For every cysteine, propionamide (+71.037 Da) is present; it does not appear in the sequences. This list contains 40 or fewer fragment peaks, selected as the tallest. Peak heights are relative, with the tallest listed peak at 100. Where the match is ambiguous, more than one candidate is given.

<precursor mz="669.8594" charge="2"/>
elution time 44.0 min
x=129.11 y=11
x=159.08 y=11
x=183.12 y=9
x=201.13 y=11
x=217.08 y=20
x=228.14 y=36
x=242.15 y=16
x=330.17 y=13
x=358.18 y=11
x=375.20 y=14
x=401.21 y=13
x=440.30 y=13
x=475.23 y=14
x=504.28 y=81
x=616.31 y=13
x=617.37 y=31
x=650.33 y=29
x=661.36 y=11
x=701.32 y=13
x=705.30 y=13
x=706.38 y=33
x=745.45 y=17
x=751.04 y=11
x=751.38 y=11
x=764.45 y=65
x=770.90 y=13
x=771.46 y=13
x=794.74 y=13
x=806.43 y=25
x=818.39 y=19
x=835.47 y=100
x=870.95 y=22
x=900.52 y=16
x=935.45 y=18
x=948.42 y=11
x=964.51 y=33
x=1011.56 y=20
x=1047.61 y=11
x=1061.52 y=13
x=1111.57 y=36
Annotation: 358.18 [b3-NH3], 375.20 [b3], 504.28 [y4], 617.37 [y5], 764.45 [y6], 818.39 [b7-NH3], 835.47 [y7], 964.51 [y8], 1061.52 [b9-H2O], 1111.57 [y9]
Top candidate: LNFEAFLPM[Oxidation]LK
Est. probability: 99%
Mods: oxidation on M9 | Molecular formula: C64H99N13O16S | Monoisotopic mass: 1337.7053 Da | Order not shown by the fragments: L1-N2, P8-K11

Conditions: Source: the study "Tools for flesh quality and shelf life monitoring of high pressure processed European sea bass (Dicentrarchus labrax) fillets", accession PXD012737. Species: Dicentrarchus labrax. The sample: run type: pooled QC. Digestion was done with trypsin. The mass spectrometer was TripleTOF 5600.